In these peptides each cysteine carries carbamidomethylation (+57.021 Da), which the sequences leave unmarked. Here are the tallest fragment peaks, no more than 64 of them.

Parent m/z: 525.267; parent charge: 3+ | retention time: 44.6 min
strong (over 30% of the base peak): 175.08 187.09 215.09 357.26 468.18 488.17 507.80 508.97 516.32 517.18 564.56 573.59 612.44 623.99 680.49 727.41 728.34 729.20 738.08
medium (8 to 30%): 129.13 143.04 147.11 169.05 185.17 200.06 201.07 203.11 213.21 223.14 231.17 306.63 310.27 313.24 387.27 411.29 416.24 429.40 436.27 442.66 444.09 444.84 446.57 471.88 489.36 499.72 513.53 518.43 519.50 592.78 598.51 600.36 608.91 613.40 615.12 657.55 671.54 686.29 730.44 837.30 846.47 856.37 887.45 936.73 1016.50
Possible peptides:
1. VDLTEECDPVIKR | 0.99
Molecular formula: C66H112N18O24S
Share of listed intensity explained: 39%
Backbone bonds with an ion: 10 of 12
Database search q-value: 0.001
Measured neutral mass: 1572.779 Da
Termini: one end was not made by the enzyme
Residues whose order the peaks leave open: P9-V10, I11-K12
Assigned peaks:
y1: 175.08
a2: 187.09
b2: 215.09
b4-H2O: 411.29
y3: 416.24
b4: 429.40
y7 2+: 444.09
y8 2+: 508.97
prec-H2O 3+: 519.50
y9 2+: 573.59
y5: 612.44
y5 iso1: 613.40
y10 2+: 623.99
y11 2+: 680.49
y6: 727.41
y12 2+: 738.08
y7: 887.45
y8: 1016.50

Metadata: Enzyme: trypsin. The instrument in this experiment was Orbitrap Fusion; ions were fragmented by HCD. Fragment tolerance: 0.5 m/z.